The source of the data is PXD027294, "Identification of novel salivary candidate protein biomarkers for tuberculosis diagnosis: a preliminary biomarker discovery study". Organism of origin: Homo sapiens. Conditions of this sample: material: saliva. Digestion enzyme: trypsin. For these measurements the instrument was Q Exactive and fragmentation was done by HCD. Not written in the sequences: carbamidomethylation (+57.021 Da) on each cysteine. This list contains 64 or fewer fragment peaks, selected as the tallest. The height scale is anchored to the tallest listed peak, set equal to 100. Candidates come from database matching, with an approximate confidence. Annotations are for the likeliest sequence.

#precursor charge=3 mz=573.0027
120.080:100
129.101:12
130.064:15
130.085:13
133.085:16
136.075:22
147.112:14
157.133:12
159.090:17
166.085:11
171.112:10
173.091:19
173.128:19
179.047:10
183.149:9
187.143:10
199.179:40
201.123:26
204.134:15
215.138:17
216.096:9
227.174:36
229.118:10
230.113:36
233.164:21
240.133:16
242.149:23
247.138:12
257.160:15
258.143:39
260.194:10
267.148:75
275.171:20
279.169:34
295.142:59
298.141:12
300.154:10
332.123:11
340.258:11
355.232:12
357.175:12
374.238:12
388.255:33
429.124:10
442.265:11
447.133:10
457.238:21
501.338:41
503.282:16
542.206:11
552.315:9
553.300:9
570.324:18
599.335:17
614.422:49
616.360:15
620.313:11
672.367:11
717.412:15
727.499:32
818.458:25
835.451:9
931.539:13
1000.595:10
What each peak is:
| m/z | ion |
|---|---|
| 147.112 | y1 |
| 275.171 | y2 |
| 388.255 | y3 |
| 501.338 | y4 |
| 614.422 | y5 |
| 727.499 | y6 |
| 1000.595 | y9 |
| 201.123 | b2 |
| 457.238 | b4 |
| 570.324 | b5 |
| 129.101 | y1-H2O |
| 130.085 | y1-NH3 |
| 257.160 | y2-H2O |
| 258.143 | y2-NH3 |
| 552.315 | b5-H2O |
| 553.300 | b5-NH3 |
| 173.128 | a2 |
| 340.258 | int(LLL) |
| 355.232 | int(LLQ) |
| 120.080 | immonium F |
Assignment: LSQQLFDSALLLLQK
Estimated confidence: 0.99
Mods: none
Precursor mass error: +2.4 ppm
Protein's organism: Homo sapiens
Termini: one end was not made by the enzyme